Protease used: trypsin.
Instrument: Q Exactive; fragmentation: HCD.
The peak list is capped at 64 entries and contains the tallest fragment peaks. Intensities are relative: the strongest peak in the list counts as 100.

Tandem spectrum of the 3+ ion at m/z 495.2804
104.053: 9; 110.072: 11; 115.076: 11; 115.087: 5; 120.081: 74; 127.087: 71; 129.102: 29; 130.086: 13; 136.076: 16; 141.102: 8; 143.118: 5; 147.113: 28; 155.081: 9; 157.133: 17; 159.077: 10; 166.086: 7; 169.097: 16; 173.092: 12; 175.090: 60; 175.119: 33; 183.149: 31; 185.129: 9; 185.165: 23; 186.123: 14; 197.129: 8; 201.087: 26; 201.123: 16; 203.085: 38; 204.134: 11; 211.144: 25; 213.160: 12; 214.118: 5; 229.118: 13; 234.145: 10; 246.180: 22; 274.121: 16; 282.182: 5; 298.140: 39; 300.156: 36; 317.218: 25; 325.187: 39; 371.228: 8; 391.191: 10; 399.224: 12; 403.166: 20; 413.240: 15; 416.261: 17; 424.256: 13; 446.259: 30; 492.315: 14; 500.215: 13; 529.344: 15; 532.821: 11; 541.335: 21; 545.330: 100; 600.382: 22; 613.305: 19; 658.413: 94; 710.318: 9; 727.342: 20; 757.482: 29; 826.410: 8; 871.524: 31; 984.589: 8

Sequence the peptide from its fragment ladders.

Given a precursor m/z of 495.2804 and a charge of 3+, the neutral mass equals 1482.819 Da.

y series, C-terminal end first, starting from the mass of water plus a proton (19.018):
y1 147.113: +128.095 = K
y2 246.180: +99.067 = V
y3 317.218: +71.038 = A
y4 446.259: +129.041 = E
y5 545.330: +99.071 = V
y6 658.413: +113.083 = L/I
y7 757.482: +99.069 = V
y8 871.524: +114.042 = N
Remaining mass between the last y ion and MH+: 612.30 = residues left unassigned

b series, read from the N-terminus, beginning at a proton (1.007):
b2 203.085: +202.078 = a gap (could be A + M, or D + S, or T + T, in either order)
b3 274.121: +71.036 = A
b4 403.166: +129.045 = E
b5 500.215: +97.049 = P
b6 613.305: +113.090 = L/I
b7 727.342: +114.037 = N
b8 826.410: +99.068 = V

That gives <gap 202.078>AEPLNVLVEAVK; these steps do not settle the rest. Read L as L or I.

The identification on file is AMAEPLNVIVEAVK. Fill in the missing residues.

AM weighs 202.078, for the gap of 202.078.
Peptide mass: 1482.812 Da (calculated).

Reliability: 99%
Peak identities:
- y5, 545.33
- y6, 658.41
- a2, 175.09
- internal PLN, 325.19
- internal AEP, 298.14
- b2, 203.09
- internal VEA, 300.16
- internal PL-CO, 183.15
- y8, 871.52
- y4, 446.26
- y7, 757.48
- y1-H2O, 129.10
- y1, 147.11
- internal AE, 201.09
- internal PL, 211.14
- y3, 317.22
- internal VI-CO, 185.17
- y2, 246.18
- y10^2+, 541.34
- b7, 727.34
- b4, 403.17
- b6, 613.31
- b3, 274.12
- internal VE-CO, 201.12
- internal IVEA, 413.24
- internal NV-CO, 186.12
- internal PLNV, 424.26
- internal VE, 229.12
- b5, 500.22
- y1-NH3, 130.09
- internal AE-CO, 173.09
- internal VEAV, 399.22
- internal VI, 213.16
- y10-NH3^2+, 532.82
- b7-NH3, 710.32
- imm M, 104.05
- b8, 826.41
- internal NV, 214.12